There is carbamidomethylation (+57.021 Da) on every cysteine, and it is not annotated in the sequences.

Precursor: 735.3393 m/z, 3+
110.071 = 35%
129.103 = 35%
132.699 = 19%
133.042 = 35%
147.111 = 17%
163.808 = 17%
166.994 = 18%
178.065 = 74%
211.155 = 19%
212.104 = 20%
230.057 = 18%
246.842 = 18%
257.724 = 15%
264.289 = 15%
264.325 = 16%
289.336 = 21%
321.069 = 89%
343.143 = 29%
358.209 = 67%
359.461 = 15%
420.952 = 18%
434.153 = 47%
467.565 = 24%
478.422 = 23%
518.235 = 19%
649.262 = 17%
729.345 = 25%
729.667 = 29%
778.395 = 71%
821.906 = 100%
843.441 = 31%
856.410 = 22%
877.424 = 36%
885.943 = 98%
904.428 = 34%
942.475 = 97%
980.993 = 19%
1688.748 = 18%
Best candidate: CCLQSPSRPVDCILCPNK [probable, 90%]
Elemental formula: C89H150N28O29S4
Theoretical neutral mass: 2203.0006 Da
Error: -2.1 ppm
Cleavages seen: 8 of 17
Protein match: Bromodomain and PHD finger-containing protein 3 (BRPF3, Q9ULD4)
Organism: Homo sapiens
Observed mass: 2202.996 Da
Peak assignments: 147.111 y1 +K, 358.209 y3 +PN, 518.235 y4 +C, 904.428 y7 +CIL, 778.395 y13(2+), 821.906 y14(2+) +S, 885.943 y15(2+) +Q, 942.475 y16(2+) +L, 321.069 b2 +CC, 434.153 b3 +L, 129.103 y1-H2O, 877.424 y15-NH3(2+), 133.042 a1, 729.345 precursor-H2O(3+), 729.667 precursor-NH3(3+), 212.104 int. PN

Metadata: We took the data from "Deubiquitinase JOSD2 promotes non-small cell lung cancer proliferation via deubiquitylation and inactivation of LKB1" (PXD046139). Sample: Homo sapiens. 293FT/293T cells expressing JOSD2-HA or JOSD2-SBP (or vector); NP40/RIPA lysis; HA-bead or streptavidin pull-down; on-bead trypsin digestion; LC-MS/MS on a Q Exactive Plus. Peptides were generated by digestion with trypsin. The spectra come from Q Exactive Plus, and fragmentation was by HCD.